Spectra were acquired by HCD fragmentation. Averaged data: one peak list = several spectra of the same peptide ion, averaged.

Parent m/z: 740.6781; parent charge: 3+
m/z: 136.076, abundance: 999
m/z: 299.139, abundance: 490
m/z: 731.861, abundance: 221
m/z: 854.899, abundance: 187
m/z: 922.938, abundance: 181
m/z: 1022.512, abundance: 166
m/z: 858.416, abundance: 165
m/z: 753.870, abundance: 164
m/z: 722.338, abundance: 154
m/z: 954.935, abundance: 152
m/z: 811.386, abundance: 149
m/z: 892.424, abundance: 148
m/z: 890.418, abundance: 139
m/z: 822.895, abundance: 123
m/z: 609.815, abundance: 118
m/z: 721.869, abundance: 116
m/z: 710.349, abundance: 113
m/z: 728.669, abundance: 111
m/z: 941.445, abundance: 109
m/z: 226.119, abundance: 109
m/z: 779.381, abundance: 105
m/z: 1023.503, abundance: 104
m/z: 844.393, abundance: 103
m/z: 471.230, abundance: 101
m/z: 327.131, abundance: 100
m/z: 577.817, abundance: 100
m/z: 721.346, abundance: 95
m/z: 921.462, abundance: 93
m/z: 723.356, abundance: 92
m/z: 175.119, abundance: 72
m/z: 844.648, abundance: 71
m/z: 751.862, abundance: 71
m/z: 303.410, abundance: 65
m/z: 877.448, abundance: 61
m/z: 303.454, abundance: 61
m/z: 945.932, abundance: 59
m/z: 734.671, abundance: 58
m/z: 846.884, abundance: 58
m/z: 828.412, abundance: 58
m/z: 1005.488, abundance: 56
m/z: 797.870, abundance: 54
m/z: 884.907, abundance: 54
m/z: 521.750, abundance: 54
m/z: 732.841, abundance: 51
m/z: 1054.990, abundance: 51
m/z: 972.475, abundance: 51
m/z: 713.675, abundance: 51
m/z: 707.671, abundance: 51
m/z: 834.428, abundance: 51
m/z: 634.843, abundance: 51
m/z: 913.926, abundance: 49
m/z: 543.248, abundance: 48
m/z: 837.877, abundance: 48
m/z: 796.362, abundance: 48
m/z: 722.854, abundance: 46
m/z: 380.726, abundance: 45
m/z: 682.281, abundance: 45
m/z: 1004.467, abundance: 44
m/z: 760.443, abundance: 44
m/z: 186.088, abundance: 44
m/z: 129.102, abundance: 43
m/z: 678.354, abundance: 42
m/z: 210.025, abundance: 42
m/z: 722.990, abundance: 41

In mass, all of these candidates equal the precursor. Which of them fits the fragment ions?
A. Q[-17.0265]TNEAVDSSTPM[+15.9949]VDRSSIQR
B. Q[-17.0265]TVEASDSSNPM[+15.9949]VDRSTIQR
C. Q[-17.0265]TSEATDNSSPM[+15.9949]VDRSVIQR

B fits best. Matched b and y ions stand at 5 for A, 12 for B and 3 for C.

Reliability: confident
Peaks accounted for:
m/z 175.119: y1
m/z 299.139: internal SNP
m/z 380.726: y6(2+)
m/z 577.817: y10-CH4SO(2+)
m/z 609.815: y10(2+)
m/z 678.354: y12-CH4SO(2+)
m/z 710.349: y12(2+)
m/z 721.869: y13-CH4SO(2+)
m/z 734.671: p-H2O(3+)
m/z 753.870: y13(2+)
m/z 760.443: y6
m/z 779.381: y14-CH4SO(2+)
m/z 811.386: y14(2+)
m/z 822.895: y15-CH4SO(2+)
m/z 854.899: y15(2+)
m/z 858.416: y16-CH4SO(2+)
m/z 890.418: y16(2+)
m/z 922.938: y17-CH4SO(2+)
m/z 945.932: y17-H2O(2+)
m/z 954.935: y17(2+)
m/z 972.475: y18-CH4SO(2+)
m/z 1004.467: y18(2+)
m/z 1054.990: y19(2+)